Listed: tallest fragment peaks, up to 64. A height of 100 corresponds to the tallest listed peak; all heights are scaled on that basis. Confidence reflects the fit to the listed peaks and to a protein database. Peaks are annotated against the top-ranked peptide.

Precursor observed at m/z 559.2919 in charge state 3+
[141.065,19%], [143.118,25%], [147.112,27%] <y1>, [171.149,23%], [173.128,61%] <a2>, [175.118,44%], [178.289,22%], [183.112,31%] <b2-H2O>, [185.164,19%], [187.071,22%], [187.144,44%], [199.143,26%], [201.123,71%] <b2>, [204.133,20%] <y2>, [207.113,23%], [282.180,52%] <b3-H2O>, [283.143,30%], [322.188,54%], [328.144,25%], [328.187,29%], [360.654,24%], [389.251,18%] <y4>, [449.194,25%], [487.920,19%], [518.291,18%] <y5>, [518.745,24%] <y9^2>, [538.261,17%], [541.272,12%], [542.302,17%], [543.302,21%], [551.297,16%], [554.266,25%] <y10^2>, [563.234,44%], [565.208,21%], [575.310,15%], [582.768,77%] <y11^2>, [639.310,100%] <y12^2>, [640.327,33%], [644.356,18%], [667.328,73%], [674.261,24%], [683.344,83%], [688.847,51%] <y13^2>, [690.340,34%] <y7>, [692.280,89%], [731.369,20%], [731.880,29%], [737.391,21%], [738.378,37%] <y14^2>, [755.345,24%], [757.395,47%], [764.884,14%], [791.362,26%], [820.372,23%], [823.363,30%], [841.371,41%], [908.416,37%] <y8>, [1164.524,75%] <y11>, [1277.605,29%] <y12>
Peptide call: VTVVLGAQW[Dioxidation]GDEGKGK
Certainty: strong
Could also be: none found
Molecular formula: C73H118N20O25 | Monoisotopic mass: 1674.8577 Da | Error: -2.3 ppm | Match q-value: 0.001 | Observed mass: 1674.854 Da | Stretches of unproven order: V1-T2, G10-D11, G13-K14

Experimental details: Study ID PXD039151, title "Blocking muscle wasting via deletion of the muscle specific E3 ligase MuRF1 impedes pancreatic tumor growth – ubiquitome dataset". Sample: Mus musculus. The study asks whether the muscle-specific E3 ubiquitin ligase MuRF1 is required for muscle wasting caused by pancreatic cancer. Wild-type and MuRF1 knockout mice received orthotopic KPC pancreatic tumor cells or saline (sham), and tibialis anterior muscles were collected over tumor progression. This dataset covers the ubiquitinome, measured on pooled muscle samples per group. Proteolysis was carried out with trypsin. Instrument: Orbitrap Fusion Lumos (fragmentation by HCD).